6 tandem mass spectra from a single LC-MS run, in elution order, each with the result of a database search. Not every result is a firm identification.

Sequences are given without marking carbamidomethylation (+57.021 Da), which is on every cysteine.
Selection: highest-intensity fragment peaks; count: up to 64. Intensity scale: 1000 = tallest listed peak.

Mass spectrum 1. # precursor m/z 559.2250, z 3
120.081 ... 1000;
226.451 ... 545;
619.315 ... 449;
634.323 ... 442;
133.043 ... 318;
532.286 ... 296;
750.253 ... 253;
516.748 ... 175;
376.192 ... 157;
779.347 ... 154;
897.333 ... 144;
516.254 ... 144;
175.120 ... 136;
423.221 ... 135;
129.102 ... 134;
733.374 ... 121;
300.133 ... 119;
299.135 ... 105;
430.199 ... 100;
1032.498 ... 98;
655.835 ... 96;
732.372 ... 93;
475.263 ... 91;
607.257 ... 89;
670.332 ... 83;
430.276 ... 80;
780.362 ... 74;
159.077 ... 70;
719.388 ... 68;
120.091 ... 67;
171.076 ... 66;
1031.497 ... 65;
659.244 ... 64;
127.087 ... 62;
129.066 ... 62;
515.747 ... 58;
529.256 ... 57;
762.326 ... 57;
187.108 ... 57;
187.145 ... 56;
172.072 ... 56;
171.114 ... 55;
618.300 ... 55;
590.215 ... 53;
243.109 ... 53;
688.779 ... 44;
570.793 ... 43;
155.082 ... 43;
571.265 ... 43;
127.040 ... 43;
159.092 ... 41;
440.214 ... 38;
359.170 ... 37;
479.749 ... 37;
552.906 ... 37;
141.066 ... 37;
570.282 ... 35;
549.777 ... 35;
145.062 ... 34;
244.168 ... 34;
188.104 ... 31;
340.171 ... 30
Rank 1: KGCDECFCSGVSNR [0.99]
PTMs: only the fixed ones; Theoretical neutral mass: 1674.6549 Da; Intensity explained: 43%; Protein match: Laminin subunit alpha-2 (LAMA2, P24043); Neutral mass: 1674.653 Da; Order not fixed by the main ion series: K1-E5, S12-N13
Annotated peaks: 120.081 imm F, 619.315 y6, 133.043 imm C(cam), 532.286 y5, 750.253 b6, 376.192 y3, 779.347 y7, 897.333 b7, 175.120 y1, 475.263 y4, 762.326 y7-NH3, 590.215 b5, 359.170 y3-NH3

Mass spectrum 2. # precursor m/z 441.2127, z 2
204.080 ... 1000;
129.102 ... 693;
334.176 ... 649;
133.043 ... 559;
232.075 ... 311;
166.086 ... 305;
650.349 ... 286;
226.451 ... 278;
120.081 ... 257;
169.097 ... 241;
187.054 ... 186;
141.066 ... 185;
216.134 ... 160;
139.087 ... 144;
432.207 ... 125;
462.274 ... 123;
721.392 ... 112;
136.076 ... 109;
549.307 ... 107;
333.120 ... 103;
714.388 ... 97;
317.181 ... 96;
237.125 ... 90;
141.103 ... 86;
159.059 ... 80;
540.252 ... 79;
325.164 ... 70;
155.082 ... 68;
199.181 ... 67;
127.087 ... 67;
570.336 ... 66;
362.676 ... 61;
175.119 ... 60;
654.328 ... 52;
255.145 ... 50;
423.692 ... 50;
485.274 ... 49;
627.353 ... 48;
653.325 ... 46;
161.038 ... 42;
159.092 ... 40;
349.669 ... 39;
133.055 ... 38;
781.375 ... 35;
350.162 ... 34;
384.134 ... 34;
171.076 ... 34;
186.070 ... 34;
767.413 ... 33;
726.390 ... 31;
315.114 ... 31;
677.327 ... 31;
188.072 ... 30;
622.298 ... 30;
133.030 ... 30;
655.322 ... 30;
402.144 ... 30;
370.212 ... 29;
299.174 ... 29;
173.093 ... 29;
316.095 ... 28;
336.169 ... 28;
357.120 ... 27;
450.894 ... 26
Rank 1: CATSKPAF [0.99]
PTMs: only the fixed ones; Theoretical neutral mass: 880.4113 Da; Intensity explained: 61%; Protein match: Annexin A1 (ANXA1, P04083); Neutral mass: 880.411 Da; Order not fixed by the main ion series: none
Annotated peaks: 204.080 a2, 334.176 y3, 133.043 a1, 232.075 b2, 166.086 y1, 650.349 y6, 120.081 imm F, 169.097 PA internal, 216.134 SK internal, 432.207 precursor-H2O²⁺, 462.274 y4, 721.392 y7, 549.307 y5, 333.120 b3, 317.181 TSK internal, 237.125 y2, 141.103 PA-CO internal, 155.082 AT-H2O internal, 349.669 b7-H2O²⁺, 350.162 b7-NH3²⁺, 315.114 b3-H2O, 402.144 b4-H2O, 299.174 TSK-H2O internal, 173.093 AT internal

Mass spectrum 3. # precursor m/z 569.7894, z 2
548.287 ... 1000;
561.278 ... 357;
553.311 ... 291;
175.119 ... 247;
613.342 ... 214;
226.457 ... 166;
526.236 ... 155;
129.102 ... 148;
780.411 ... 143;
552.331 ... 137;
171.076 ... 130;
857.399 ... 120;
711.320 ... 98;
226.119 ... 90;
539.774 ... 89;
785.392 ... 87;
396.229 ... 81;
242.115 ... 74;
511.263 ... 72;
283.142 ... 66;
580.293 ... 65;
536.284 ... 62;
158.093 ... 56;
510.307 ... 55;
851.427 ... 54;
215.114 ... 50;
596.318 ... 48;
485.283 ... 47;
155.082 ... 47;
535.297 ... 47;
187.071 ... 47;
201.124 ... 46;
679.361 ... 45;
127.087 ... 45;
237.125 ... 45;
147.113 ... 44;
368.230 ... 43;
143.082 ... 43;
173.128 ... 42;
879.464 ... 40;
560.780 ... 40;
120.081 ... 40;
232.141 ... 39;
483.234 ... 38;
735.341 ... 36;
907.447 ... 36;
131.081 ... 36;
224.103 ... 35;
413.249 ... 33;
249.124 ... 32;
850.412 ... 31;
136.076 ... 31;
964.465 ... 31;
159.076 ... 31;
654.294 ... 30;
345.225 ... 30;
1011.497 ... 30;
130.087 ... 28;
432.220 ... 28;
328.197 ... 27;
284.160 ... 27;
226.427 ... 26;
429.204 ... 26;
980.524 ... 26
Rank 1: [Carbamyl]-GPRGDQGPVGR [0.55]
Neutral mass: 1137.564 Da
Annotated peaks: 561.278 precursor-NH3²⁺, 175.119 y1, 613.342 y6, 526.236 b5, 711.320 b7, 785.392 y8, 511.263 y10-NH3²⁺, 283.142 QGP internal, 158.093 y1-NH3, 215.114 y2-NH3, 596.318 y6-NH3, 485.283 y5, 560.780 precursor-H2O²⁺, 232.141 y2, 907.447 b9, 964.465 b10, 654.294 b6

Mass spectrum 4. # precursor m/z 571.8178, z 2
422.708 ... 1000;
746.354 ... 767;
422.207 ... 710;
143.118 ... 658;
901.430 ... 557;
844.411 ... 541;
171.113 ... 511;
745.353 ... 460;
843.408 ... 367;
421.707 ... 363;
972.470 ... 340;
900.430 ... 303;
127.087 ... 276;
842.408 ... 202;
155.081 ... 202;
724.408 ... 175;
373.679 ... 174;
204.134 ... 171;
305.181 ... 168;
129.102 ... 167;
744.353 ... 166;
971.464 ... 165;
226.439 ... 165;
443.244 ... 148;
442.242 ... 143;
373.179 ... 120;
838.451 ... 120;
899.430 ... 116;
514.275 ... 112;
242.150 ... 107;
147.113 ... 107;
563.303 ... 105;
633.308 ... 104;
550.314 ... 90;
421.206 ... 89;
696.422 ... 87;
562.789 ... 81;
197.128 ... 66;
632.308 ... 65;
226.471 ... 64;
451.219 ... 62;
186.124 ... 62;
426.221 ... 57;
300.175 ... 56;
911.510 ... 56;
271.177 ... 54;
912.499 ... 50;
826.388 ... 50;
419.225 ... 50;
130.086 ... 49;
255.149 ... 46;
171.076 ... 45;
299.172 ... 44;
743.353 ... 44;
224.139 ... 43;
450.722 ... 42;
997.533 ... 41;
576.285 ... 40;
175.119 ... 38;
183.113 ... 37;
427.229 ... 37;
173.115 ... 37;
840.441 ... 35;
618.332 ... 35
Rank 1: no confident match
Neutral mass: 1141.621 Da

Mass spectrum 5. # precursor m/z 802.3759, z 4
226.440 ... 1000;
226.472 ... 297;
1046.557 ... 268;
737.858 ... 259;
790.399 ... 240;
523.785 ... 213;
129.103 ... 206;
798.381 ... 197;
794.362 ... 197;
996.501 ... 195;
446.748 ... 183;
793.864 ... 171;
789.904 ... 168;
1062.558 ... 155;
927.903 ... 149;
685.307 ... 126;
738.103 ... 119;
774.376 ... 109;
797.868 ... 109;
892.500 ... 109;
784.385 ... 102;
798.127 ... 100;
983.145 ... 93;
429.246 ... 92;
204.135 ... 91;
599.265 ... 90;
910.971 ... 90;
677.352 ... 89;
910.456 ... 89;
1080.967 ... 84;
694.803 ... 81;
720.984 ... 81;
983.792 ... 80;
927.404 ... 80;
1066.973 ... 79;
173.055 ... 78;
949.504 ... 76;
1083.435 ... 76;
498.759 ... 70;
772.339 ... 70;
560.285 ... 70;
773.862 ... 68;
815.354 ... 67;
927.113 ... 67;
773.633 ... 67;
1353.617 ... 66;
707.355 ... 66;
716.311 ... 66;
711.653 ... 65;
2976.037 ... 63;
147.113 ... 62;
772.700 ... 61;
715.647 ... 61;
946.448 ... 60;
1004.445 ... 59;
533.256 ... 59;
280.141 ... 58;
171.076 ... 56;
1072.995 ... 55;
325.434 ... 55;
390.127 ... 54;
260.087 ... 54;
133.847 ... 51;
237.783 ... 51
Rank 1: DGSP[Oxidation]GGKGDRGENGSP[Oxidation]GAPGAP[Oxidation]GHPGPP[Oxidation]GPVGPAGK [0.35]
Neutral mass: 3205.474 Da
Annotated peaks: 1046.557 y12, 790.399 y18²⁺ M+1, 523.785 y12²⁺, 129.103 y1-H2O, 798.381 precursor-NH3⁴⁺ M+1, 446.748 y10²⁺, 789.904 y18²⁺, 927.903 b21²⁺ M+1, 797.868 precursor-H2O⁴⁺, 892.500 y10, 798.127 precursor-NH3⁴⁺, 983.145 y33³⁺, 429.246 y5, 204.135 y2, 677.352 y15²⁺, 910.456 y21²⁺, 1080.967 b24²⁺, 720.984 b24³⁺, 927.404 b21²⁺, 173.055 b2, 949.504 y11, 772.339 b26³⁺, 147.113 y1, 260.087 b3

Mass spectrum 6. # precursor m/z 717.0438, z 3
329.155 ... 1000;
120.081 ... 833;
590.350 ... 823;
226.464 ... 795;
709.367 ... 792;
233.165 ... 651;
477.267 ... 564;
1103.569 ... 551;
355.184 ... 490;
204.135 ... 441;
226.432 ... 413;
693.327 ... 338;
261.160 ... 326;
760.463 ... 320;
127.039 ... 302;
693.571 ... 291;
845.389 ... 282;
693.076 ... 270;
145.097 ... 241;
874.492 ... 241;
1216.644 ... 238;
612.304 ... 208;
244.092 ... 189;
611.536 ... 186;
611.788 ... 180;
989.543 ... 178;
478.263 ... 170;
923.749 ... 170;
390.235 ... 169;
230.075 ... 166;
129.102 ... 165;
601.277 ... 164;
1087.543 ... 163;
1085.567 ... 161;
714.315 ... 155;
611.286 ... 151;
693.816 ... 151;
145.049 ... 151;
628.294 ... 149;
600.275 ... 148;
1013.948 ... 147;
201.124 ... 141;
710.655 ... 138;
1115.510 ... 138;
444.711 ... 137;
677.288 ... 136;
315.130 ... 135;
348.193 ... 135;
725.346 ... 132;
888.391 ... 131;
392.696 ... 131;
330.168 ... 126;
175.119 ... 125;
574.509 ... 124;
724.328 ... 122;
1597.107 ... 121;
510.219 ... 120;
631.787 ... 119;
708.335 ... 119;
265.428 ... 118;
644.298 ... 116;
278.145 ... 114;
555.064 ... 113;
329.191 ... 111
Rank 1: FLSASINEALNN[Deamidated]NGILSSVGK [0.65]; alternatively FLSASINEALN[Deamidated]NNGILSSVGK [0.20]; alternatively FLSASINEALNNN[Deamidated]GILSSVGK [0.15]
Positional isomers that this scan does not fully resolve.
Neutral mass: 2148.110 Da
Annotated peaks for the first candidate: 120.081 imm F, 590.350 y6, 233.165 a2, 477.267 y5, 1103.569 y11, 204.135 y2, 261.160 b2, 760.463 y8, 845.389 b8-NH3, 874.492 y9, 1216.644 y12, 989.543 y10, 390.235 y4, 129.102 y1-H2O, 1085.567 y11-H2O, 315.130 NEA internal, 348.193 b3

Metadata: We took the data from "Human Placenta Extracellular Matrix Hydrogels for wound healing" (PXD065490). The sample was taken from Homo sapiens. Experimental condition: material: decellularized placental extracellular matrix. The digesting enzyme was trypsin. Which instrument? Orbitrap Exploris 480.